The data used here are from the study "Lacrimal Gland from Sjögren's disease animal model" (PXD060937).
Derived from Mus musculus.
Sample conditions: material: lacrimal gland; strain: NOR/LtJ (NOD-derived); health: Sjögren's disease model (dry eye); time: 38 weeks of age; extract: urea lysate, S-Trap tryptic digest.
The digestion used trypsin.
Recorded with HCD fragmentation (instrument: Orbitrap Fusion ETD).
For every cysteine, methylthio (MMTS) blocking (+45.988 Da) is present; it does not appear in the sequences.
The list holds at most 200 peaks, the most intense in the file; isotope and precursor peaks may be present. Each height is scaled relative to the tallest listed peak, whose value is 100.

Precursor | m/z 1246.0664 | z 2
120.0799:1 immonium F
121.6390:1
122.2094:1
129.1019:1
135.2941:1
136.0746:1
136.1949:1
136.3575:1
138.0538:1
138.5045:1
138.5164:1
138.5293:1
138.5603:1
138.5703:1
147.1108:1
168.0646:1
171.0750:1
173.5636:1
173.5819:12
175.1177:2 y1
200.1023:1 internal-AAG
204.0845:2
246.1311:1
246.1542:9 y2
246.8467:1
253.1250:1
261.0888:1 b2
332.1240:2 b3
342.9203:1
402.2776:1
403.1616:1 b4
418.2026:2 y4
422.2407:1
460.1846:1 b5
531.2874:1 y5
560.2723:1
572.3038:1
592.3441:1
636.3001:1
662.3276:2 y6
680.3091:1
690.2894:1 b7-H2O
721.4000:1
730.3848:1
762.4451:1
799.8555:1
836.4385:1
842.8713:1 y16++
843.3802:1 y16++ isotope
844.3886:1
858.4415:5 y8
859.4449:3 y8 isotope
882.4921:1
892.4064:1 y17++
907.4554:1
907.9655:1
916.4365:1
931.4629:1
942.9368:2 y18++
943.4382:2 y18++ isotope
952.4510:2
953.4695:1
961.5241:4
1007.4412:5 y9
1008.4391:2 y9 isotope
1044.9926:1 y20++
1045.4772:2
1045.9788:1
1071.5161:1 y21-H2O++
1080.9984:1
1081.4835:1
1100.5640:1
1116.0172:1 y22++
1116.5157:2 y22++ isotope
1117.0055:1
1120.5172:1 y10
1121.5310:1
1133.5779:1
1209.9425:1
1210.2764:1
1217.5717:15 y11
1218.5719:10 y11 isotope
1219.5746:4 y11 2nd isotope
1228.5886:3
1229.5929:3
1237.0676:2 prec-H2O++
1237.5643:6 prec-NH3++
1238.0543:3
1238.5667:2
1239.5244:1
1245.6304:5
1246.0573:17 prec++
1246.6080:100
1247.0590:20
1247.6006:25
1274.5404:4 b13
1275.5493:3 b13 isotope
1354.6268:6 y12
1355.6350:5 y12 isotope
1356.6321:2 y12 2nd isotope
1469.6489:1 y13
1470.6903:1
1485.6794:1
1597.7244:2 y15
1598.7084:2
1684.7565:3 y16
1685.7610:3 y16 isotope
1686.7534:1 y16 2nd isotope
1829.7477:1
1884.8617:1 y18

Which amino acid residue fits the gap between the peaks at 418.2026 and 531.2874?
The match is leucine or isoleucine (L/I): gap 113.0848, residue mass 113.0841.

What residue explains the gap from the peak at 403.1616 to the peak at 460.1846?
Gap of 57.0230 observed, consistent with residue mass 57.0215 for glycine (G).

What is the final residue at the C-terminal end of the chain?
Arginine (R)

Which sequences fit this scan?
MEAAGFTVSGADHPICPVMLGDAR
ID confidence: high, 99%

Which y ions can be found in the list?
y1, y2, y4, y5, y6, y8, y9, y10, y11, y12, y13, y15, y16, y17, y18, y20 and y22.

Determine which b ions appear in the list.
b2, b3, b4, b5 and b13.

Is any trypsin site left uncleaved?
Count: 0.